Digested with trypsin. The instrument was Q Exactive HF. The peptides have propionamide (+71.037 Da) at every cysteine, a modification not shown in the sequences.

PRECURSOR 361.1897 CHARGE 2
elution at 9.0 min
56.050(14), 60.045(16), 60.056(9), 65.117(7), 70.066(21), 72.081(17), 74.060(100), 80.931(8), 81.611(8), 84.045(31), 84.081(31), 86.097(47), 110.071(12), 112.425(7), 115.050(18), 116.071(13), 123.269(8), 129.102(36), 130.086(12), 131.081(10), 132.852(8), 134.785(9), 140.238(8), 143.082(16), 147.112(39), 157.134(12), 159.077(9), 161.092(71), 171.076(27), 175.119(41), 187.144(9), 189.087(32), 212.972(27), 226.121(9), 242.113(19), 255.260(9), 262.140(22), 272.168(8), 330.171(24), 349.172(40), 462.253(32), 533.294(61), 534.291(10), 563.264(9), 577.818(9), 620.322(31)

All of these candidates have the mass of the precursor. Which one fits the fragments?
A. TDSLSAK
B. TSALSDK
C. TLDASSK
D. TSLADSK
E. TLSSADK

Pick B, TSALSDK. b and y ions with a match: 2 for A, 7 for B, 3 for C, 5 for D and 3 for E.

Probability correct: 99%
Annotated peaks: [(60.045, "immonium S"), (74.060, "a1"), (84.081, "immonium K-NH3"), (86.097, "immonium L/I"), (129.102, "y1-H2O"), (130.086, "y1-NH3"), (131.081, "SA-CO internal"), (147.112, "y1"), (159.077, "SA internal"), (161.092, "a2"), (171.076, "b2-H2O"), (189.087, "b2"), (242.113, "b3-H2O"), (262.140, "y2"), (349.172, "y3"), (462.253, "y4"), (533.294, "y5"), (620.322, "y6")]